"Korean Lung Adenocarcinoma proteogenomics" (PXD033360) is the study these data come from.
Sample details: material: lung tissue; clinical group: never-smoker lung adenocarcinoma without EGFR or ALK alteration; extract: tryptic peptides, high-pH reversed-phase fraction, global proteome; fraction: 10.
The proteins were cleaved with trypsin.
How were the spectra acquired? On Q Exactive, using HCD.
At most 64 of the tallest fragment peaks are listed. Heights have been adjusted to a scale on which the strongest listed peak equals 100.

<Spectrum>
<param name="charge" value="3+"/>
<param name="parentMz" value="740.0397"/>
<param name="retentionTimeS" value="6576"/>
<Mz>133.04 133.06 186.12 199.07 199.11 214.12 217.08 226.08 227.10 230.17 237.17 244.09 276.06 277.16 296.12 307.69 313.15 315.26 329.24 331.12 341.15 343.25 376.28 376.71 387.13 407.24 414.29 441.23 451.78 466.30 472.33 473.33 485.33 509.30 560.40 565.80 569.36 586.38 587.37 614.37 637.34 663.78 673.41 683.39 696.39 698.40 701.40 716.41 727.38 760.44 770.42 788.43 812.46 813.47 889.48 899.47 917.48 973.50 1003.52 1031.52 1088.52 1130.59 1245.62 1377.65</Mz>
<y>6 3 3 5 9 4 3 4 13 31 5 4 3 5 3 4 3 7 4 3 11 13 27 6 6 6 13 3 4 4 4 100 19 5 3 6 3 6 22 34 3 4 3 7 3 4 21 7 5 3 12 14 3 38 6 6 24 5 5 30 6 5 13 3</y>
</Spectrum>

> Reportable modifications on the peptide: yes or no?
Yes. Modification entry: a TMT 6/10/11-plex tag on the N-terminus, carbamidomethylation on C11 and a TMT 6/10/11-plex tag on K16.

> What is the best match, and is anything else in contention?
(+229.16)-IAAESSENVDC(+57.02)PENPK(+229.16) (99%)

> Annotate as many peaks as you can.
- imm(C(cam)), 133.04
- internal-NV-28, 186.12
- internal-ES-18, 199.07
- internal-PE-28, 199.11
- internal-NV, 214.12
- internal-ES, 217.08
- internal-EN-18, 226.08
- internal-PE, 227.10
- intact tag, 230.17
- y2(2+), 237.17
- internal-EN, 244.09
- internal-DC(+57.02), 276.06
- a1, 315.26
- internal-SEN, 331.12
- internal-PEN, 341.15
- b1, 343.25
- y1, 376.28
- internal-C(+57.02)PE, 387.13
- y5(2+), 407.24
- b2, 414.29
- y2, 473.33
- b3, 485.33
- y3-18, 569.36
- a4, 586.38
- y3, 587.37
- b4, 614.37
- a5, 673.41
- b5-18, 683.39
- y4-18, 698.40
- b5, 701.40
- y4, 716.41
- a6, 760.44
- b6-18, 770.42
- b6, 788.43
- y5, 813.47
- a7, 889.48
- b7-18, 899.47
- b7, 917.48
- y6, 973.50
- a8, 1003.52
- b8, 1031.52
- y7, 1088.52
- b9, 1130.59
- b10, 1245.62

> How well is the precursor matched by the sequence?
The computed m/z is 740.0402; the error is therefore -0.7 ppm.

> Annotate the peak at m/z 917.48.
The ion observed at m/z 917.48 is b7. It represents the first 7 residues (IAAESSE), charge 1+.

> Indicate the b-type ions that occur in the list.
b1, b2, b3, b4, b5, b6, b7, b8, b9 and b10.

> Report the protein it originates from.
Leucine-rich repeat flightless-interacting protein 1 (LRRFIP1, Q32MZ4), residues 634 to 649.